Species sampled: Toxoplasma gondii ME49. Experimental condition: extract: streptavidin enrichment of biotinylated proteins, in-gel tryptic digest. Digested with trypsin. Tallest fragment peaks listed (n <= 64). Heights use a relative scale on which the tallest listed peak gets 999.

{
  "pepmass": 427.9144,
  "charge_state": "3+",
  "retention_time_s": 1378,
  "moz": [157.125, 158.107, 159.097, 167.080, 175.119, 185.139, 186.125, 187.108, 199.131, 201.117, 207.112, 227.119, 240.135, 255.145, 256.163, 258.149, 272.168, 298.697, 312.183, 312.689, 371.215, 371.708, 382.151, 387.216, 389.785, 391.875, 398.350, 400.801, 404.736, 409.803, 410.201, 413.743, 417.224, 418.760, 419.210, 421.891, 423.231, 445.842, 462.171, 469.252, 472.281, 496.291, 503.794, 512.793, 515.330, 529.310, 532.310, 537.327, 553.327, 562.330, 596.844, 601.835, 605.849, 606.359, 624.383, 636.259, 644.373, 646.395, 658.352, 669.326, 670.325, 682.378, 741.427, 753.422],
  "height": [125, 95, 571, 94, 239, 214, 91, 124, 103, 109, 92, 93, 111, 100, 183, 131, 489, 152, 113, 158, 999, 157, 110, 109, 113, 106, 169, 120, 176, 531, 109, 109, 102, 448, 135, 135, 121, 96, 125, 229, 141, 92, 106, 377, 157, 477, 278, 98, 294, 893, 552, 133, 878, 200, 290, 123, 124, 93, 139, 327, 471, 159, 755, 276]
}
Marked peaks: [(175.119, "y1 +R"), (272.168, "y2 +P"), (186.125, "y3(2+) +V"), (472.281, "y4 +T"), (529.310, "y5 +G"), (658.352, "y6 +E"), (512.793, "y9(2+) +RPL"), (562.330, "y10(2+) +V"), (605.849, "y11(2+) +S"), (258.149, "b3 +ASV"), (624.383, "b6 +RPL"), (312.689, "b6(2+)"), (753.422, "b7 +E"), (255.145, "y2-NH3"), (503.794, "y9-H2O(2+)"), (553.327, "y10-H2O(2+)"), (596.844, "y11-H2O(2+)"), (240.135, "b3-H2O"), (496.291, "int(RPLE)")]
Shortlist: {"ASVRPLEGTVPR": 0.99}
Modifications: none
Monoisotopic mass: 1280.7201 Da
Mass error: +1.0 ppm
Backbone bonds with an ion: 9 of 11
Source protein: Zinc finger (CCCH type) motif-containing protein (TGME49_219120, S8EN13)
Position in protein: 527-538
Order not shown by the fragments: R4-L6